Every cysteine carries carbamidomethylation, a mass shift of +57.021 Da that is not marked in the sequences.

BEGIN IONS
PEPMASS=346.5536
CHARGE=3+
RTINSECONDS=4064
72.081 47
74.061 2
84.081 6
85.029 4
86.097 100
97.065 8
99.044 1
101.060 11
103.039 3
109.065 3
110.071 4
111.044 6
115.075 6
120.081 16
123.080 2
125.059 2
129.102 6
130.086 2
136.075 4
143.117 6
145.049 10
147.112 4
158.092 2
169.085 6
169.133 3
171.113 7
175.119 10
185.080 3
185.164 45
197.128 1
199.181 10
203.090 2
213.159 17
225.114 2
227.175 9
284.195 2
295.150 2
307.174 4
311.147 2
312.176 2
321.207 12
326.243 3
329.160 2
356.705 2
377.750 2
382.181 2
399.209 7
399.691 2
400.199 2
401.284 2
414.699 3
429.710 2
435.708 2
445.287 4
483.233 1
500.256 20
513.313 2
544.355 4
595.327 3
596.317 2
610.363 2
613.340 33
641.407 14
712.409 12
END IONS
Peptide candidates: {"VLLVLTSHR": "99%"}
PTMs: none
Formula: C47H84N14O12
Mass error: -0.3 ppm
Intensity explained: 65%
Cleavages seen: 7 of 8
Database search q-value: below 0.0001
Organism: Mus musculus
Peaks accounted for: 86.097: imm. L/I, 72.081: imm. V, 185.164: a2, 613.340: y5, 500.256: y4, 213.159: b2, 712.409: y6, 175.119: y1, 199.181: internal LL-28, 227.175: internal LL, 399.209: y3, 110.071: imm. H, 307.174: y5(2+), 326.243: b3, 595.327: y5-18, 74.061: imm. T, 596.317: y5-17, 312.176: y2, 356.705: y6(2+), 158.092: y1-17, 295.150: y2-17, 382.181: y3-17, 483.233: y4-17

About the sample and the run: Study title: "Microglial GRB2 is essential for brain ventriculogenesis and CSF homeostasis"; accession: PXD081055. Sample: Mus musculus. The digest was prepared with trypsin. Spectra were acquired by HCD fragmentation; the instrument was Q Exactive Plus.